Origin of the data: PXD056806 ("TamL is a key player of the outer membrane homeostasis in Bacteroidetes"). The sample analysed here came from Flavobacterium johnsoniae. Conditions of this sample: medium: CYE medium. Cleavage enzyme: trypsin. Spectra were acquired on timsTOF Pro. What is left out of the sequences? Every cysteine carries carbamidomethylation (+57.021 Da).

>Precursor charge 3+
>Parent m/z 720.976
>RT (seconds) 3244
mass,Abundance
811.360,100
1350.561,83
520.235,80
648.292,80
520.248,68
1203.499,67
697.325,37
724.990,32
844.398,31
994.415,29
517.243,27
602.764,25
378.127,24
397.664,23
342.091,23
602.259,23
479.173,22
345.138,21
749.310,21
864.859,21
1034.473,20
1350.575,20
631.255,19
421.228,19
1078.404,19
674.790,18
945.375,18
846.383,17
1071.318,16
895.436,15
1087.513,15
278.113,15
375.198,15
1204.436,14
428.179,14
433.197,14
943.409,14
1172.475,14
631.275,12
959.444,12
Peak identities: {"433.20": "y3+", "520.24": "y4+", "648.29": "y5+", "811.36": "y6+", "697.33": "b5+", "844.40": "b6+", "959.44": "b7+", "1203.50": "b9+", "602.26": "b9++", "1350.56": "b10+", "864.86": "b13++", "631.28": "y5-NH3+", "397.66": "y6-NH3++", "517.24": "b4-NH3+", "278.11": "internal-YN", "345.14": "internal-QSE", "378.13": "internal-FDD", "602.76": "b9++ isotope"}
Proposed peptides:
  KQYNYFDDEFYQSEER (almost certain)
Mods: none
Matched intensity: 60%
Bond coverage: 8 of 15
Protein match: RagB/SusD family nutrient uptake outer membrane protein (BKM63_19800, A0A1J7C3C4)
Residues: 30-45
Species: Flavobacterium johnsoniae
Measured neutral mass: 2159.906 Da
Residues whose order the peaks leave open: K1-Y5, D8-E9, E14-R16